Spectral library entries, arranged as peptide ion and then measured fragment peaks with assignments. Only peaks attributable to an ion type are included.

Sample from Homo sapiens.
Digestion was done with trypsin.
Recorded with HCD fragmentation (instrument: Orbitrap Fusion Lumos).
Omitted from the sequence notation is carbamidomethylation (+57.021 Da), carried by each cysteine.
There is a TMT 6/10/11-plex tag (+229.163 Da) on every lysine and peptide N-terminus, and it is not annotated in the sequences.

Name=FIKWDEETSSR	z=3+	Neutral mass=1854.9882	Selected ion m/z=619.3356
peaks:
> [120.081, 0.13] "imm F"
> [158.092, 0.15] "y1-NH3"
> [175.119, 0.41] "y1"
> [230.170, 1.00] "tag ion"
> [377.238, 0.23] "b1"
> [424.294, 0.19] "b3^2"
> [450.231, 0.26] "y4"
> [517.336, 0.10] "b4^2"
> [574.846, 0.84] "b5^2"
> [579.275, 0.14] "y5"
> [613.333, 0.34] "parent-H2O^3"
> [639.368, 0.26] "b6^2"
> [683.844, 0.11] "y9^2"
> [703.889, 0.37] "b7^2"
> [708.314, 0.56] "y6"
> [740.387, 0.27] "y10^2"
> [754.414, 0.22] "b8^2"
> [788.927, 0.12] "b9-H2O^2"
> [797.928, 0.13] "b9^2"
> [823.344, 0.11] "y7"
> [841.439, 0.23] "b10^2"
> [1009.415, 0.18] "y8"
//
P(correct): 99%

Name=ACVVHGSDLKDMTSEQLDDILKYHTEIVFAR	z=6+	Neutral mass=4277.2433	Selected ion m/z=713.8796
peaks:
> [110.071, 1.00] "imm H"
> [120.080, 0.92] "imm F"
> [136.075, 0.69] "imm Y"
> [175.119, 0.31] "y1"
> [230.170, 0.92] "tag ion"
> [398.722, 0.31] "b5^2"
> [461.239, 0.43] "b2"
> [492.288, 0.31] "y4"
> [528.260, 0.31] "b8^2"
> [547.633, 0.58] "b11^3"
> [560.306, 0.67] "b3"
> [605.375, 0.38] "y5"
> [624.999, 0.21] "b13^3"
> [659.375, 0.90] "b4"
> [697.018, 0.36] "b15^3"
> [697.355, 0.53] "b15^3 iso1"
> [711.049, 0.52] "parent-NH3^6"
> [711.214, 0.72] "parent-NH3^6 iso1"
> [734.417, 0.36] "y6"
> [739.706, 0.62] "b16^3"
> [746.925, 0.44] "y10^2"
> [803.462, 0.46] "y11^2"
> [835.466, 0.76] "y7"
> [854.085, 0.49] "b19^3"
> [860.009, 0.21] "y12^2"
> [860.504, 0.24] "y12^2 iso1"
> [917.525, 0.60] "y13^2"
> [972.526, 0.32] "y8"
> [975.033, 0.58] "y14^2"
> [1031.571, 0.34] "y15^2"
//
P(correct): 99%

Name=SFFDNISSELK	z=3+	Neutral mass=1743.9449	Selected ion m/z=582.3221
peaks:
> [120.081, 0.33] "imm F"
> [189.087, 0.03] "internal SE-CO"
> [217.082, 0.04] "internal SE"
> [230.077, 0.04] "internal DN"
> [230.170, 0.20] "tag ion"
> [263.103, 0.03] "internal FD"
> [317.203, 0.05] "b1"
> [376.277, 0.62] "y1"
> [464.271, 0.20] "b2"
> [489.361, 0.49] "y2"
> [600.389, 0.04] "y3-H2O"
> [611.339, 0.20] "b3"
> [705.435, 0.32] "y4"
> [726.367, 0.58] "b4"
> [774.453, 0.04] "y5-H2O"
> [792.466, 0.44] "y5"
> [812.418, 0.08] "a5"
> [822.401, 0.03] "b5-H2O"
> [823.390, 0.03] "b5-NH3"
> [840.409, 1.00] "b5"
> [925.501, 0.05] "a6"
> [953.491, 0.09] "b6"
//
P(correct): 99%

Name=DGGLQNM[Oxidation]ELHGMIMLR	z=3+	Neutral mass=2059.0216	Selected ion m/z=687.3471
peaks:
> [110.070, 0.42] "imm H"
> [175.117, 0.24] "y1"
> [230.168, 1.00] "tag ion"
> [429.225, 0.14] "y7^2"
> [459.235, 0.21] "b3"
> [572.317, 0.44] "b4"
> [666.010, 0.17] "parent-CH4SO^3"
> [672.379, 0.44] "a5"
> [700.373, 0.35] "b5"
> [720.379, 0.39] "y6"
> [814.415, 0.46] "b6"
> [857.437, 0.25] "y7"
> [970.512, 0.07] "y8"
//
P(correct): 98%